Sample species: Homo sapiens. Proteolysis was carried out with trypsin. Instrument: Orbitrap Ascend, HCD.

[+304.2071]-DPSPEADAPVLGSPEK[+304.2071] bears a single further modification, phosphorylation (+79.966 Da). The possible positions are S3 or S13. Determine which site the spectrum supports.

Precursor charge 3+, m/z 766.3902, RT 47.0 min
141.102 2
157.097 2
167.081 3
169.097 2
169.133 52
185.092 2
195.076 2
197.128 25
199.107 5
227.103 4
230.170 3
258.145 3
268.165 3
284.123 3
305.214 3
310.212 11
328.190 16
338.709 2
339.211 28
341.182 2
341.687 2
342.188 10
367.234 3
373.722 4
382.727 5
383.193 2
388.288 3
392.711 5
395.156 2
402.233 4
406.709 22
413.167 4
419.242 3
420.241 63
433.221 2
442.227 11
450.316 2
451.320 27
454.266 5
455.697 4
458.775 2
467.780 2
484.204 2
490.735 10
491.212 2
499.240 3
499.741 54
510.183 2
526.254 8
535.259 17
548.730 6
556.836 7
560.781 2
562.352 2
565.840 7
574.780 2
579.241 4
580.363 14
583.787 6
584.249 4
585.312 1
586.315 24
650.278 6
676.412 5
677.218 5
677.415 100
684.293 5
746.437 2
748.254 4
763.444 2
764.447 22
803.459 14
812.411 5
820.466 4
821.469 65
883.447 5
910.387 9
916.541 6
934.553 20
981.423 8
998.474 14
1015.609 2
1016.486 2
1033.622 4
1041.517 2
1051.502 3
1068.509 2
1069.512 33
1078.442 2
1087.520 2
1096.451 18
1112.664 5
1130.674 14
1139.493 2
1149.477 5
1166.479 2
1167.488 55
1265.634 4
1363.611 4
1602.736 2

Result: site S3, [+304.2071]-DPS[+79.9663]PEADAPVLGSPEK[+304.2071]. Agreement with y_4 at 764.447, y_5 at 821.469 and b_8 at 1167.488 is found for S3 but not for S13.

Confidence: 0.99
Annotation: 141.10 int. AP-CO, 157.10 int. SP-CO, 167.08 int. SP-H2O, 169.10 int. AP, 169.13 int. PV-CO, 185.09 int. SP, 197.13 int. PV, 199.11 int. PE-CO, 227.10 int. PE, 258.15 int. LGS, 268.17 int. APV, 284.12 int. DAP, 305.21 tag ion, 310.21 int. PVL, 339.21 y_3(2+), 367.23 int. PVLG, 373.72 y_4-H2O(2+), 382.73 y_4(2+), 383.19 int. DAPV, 402.23 y_5-H2O(2+), 413.17 int. PEAD, 420.24 b_1, 451.32 y_1, 454.27 int. PVLGS, 458.78 y_6-H2O(2+), 467.78 y_6(2+), 484.20 int. PEADA, 556.84 y_8-H2O(2+), 562.35 y_2-H2O, 565.84 y_8(2+), 580.36 y_2, 586.32 b_3-H3PO4, 677.22 int. PS[+79.9663]PEAD, 677.42 y_3, 684.29 b_3, 746.44 y_4-H2O, 764.45 y_4, 803.46 y_5-H2O, 812.41 b_5-H3PO4, 821.47 y_5, 883.45 b_6-H3PO4, 910.39 b_5, 916.54 y_6-H2O, 934.55 y_6, 981.42 b_6, 998.47 b_7-H3PO4, 1015.61 y_7-H2O, 1033.62 y_7, 1069.51 b_8-H3PO4, 1078.44 b_7-H2O, 1096.45 b_7, 1112.66 y_8-H2O, 1130.67 y_8, 1139.49 a_8, 1149.48 b_8-H2O, 1167.49 b_8, 1265.63 b_10-H3PO4, 1363.61 b_10, 1602.74 b_13-H2O